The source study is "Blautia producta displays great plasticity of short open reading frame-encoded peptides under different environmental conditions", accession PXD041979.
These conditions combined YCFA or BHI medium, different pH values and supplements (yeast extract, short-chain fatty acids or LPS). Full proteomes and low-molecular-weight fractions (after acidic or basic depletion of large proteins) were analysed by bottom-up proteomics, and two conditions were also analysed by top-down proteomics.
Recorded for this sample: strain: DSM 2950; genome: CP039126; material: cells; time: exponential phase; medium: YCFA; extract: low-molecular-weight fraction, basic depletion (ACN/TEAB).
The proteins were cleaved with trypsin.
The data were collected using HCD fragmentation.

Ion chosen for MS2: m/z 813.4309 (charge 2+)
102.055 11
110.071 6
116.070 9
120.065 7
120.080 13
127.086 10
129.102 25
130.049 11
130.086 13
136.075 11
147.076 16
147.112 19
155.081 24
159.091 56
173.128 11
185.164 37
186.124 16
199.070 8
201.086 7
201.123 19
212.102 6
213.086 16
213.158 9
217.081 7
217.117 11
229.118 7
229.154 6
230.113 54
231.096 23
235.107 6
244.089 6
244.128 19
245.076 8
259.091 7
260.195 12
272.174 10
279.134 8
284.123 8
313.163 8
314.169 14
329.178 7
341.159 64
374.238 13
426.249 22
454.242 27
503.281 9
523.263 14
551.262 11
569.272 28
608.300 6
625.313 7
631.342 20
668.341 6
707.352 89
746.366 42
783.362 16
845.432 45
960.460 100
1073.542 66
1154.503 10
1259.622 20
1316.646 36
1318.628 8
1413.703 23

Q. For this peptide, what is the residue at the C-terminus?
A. Residue: lysine (K).

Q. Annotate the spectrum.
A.
960.460	y8
707.352	y12++
1073.542	y9
341.159	internal-PGW
159.091	imm(W)
845.432	y7
746.366	y6
185.164	a2
1316.646	y11
569.272	internal-PGWLD
454.242	internal-PGWL
129.102	y1-H2O
155.081	internal-PG
1413.703	y12
1259.622	y10
631.342	y5
201.123	internal-LD-CO
147.112	y1
374.238	y3
130.086	y1-NH3
260.195	y2
102.055	imm(E)
127.086	internal-PG-CO
213.158	b2
503.281	y4
229.118	internal-LD
668.341	internal-PGWLDV

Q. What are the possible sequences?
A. LVPGWLDVDQENLK [high]

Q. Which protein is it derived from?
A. Small ribosomal subunit protein uS4 (rpsD, A0ABX6JBT2), residues 157 to 170.